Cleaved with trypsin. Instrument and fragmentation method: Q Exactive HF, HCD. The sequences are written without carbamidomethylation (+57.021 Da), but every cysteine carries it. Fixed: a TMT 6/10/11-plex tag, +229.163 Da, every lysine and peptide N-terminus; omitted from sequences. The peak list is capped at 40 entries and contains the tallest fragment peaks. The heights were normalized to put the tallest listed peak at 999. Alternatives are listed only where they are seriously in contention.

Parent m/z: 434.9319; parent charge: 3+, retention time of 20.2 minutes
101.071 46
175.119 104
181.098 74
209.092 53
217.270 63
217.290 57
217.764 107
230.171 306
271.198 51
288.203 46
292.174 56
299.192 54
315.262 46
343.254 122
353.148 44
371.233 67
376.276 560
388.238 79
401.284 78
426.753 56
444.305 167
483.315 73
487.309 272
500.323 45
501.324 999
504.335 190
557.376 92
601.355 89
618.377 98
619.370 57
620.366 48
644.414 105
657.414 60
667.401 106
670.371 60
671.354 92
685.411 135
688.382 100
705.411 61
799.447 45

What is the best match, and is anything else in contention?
{"LTGPSNQK": 0.99}

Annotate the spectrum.
y1+ 376.276
y2+ 504.335
y3+ 618.377
y4+ 705.411
b1+ 343.254
b2+ 444.305
b3+ 501.324
b5+ 685.411
b6+ 799.447
y2-NH3+ 487.309
y3-NH3+ 601.355
y4-NH3+ 688.382
b3-H2O+ 483.315
b5-H2O+ 667.401
a1+ 315.262
a5+ 657.414
Imm-Q 101.071
tag ion 230.171

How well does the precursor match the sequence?
The m/z should be 434.9309 in theory, so the error is +2.3 ppm.

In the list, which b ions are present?
b1, b2, b3, b5 and b6.

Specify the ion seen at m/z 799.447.
m/z 799.447, ion b6+, the first 6 residues (LTGPSN), charge 1+.